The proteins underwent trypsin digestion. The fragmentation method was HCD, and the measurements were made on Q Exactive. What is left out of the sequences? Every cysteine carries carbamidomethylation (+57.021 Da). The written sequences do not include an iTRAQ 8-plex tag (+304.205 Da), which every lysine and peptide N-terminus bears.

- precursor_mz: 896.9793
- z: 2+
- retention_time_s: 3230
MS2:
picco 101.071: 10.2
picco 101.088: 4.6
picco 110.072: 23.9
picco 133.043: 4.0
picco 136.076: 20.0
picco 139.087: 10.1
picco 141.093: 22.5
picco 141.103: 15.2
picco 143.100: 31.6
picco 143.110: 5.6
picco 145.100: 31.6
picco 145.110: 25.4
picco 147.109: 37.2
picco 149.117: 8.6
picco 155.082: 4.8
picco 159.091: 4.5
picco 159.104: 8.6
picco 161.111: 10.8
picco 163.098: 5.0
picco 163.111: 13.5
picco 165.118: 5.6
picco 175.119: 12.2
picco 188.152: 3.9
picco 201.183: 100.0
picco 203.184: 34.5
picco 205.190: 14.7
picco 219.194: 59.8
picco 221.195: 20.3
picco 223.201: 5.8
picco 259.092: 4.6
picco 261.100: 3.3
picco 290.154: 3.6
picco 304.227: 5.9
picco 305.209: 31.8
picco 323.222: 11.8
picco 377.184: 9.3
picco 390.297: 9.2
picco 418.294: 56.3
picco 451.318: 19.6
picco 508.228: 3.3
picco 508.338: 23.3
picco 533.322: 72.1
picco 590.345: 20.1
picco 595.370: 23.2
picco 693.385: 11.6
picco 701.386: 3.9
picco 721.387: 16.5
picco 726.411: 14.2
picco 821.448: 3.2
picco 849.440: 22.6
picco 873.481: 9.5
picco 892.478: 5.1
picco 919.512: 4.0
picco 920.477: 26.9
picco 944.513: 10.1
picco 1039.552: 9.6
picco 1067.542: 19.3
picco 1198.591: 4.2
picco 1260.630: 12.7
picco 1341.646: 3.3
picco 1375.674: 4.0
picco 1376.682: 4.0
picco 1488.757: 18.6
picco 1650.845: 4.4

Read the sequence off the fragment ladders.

A precursor at m/z 896.9793 with charge 2+ means a neutral mass of 1791.944 Da.

y ladder, starting at 19.018 for water plus a proton, read from the C-terminus:
y1 451.318: +432.300 = K(+304.21)
y2 508.338: +57.020 = G
y3 595.370: +87.032 = S
y4 726.411: +131.041 = M
y5 873.481: +147.070 = F
y6 944.513: +71.032 = A
y ion 1260.630: +316.117 = a gap that fits C(+57.02) + R (order open)
y ion 1375.674: +115.044 = D
Going from the last y ion to the whole peptide (MH+): 417.28 = L/I with the terminal +304.21

The b ions, taken from the N-terminus, build up from a proton (1.007):
b1 418.294: +417.287 = L/I with the terminal +304.21
b2 533.322: +115.028 = D
b3 590.345: +57.023 = G
b4 721.387: +131.042 = M
b5 849.440: +128.053 = Q
b6 920.477: +71.037 = A
b7 1067.542: +147.065 = F
b8 1198.591: +131.049 = M
Interval from the last b ion to the full peptide (MH+ less H2O): 576.35 = a gap, left open

The sequence assigned to this spectrum is LDGMQAFMSGK, and its computed mass is 1791.947 Da. Telling L from I takes more than these masses.

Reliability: firm
Fragment annotation: 533.322 = b2 | 418.294 = b1 | 305.209 = whole tag | 920.477 = b6 | 508.338 = y2 | 595.370 = y3 | 849.440 = b5 | 590.345 = b3 | 451.318 = y1 | 1067.542 = b7 | 721.387 = b4 | 726.411 = y4 | 1260.630 = y9 | 693.385 = a4 | 101.071 = immonium Q | 944.513 = y6 | 1039.552 = a7 | 873.481 = y5 | 390.297 = a1 | 892.478 = a6 | 1198.591 = b8 | 1376.682 = y10 M+1 | 1375.674 = y10 | 821.448 = a5